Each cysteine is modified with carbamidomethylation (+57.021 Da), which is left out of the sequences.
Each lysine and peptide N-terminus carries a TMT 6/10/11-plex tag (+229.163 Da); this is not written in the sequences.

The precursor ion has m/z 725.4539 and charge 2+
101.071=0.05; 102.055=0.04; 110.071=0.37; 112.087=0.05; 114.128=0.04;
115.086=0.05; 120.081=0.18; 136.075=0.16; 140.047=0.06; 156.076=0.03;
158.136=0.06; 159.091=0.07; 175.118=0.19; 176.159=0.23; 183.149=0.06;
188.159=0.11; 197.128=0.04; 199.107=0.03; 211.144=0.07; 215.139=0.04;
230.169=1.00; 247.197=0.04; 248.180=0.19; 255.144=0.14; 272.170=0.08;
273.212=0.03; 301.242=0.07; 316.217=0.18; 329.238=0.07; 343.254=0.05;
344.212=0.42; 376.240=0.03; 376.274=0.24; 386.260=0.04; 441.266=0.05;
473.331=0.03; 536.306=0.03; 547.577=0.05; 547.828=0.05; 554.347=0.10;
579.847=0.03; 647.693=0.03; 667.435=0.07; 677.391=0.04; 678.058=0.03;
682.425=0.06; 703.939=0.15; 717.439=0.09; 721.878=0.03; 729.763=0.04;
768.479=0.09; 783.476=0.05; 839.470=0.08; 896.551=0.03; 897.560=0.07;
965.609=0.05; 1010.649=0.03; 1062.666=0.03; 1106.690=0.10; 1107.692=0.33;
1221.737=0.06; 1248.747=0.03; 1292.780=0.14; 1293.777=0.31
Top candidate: NPLITPVITPR
Estimated confidence: 99%
Mods: only the fixed ones | Formula: C64[13C]4H117N16[15N]O17 | Precursor mass error: +1.0 ppm | Intensity explained: 38% | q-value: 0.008 | Organism: Nematostella vectensis
Fragment annotation: 112.087 -> Imm-R-17, 175.118 -> y1, 230.169 -> whole tag, 255.144 -> y2-17, 272.170 -> y2, 316.217 -> a1, 344.212 -> b1, 441.266 -> b2, 554.347 -> b3, 667.435 -> b4, 682.425 -> y6, 768.479 -> b5, 783.476 -> y7, 896.551 -> y8, 1106.690 -> y10

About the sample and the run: Material from Nematostella vectensis was analysed. Conditions of this sample: material: decellularized mesoglea (extracellular matrix). The enzyme used for digestion was trypsin. Source instrument: Q Exactive.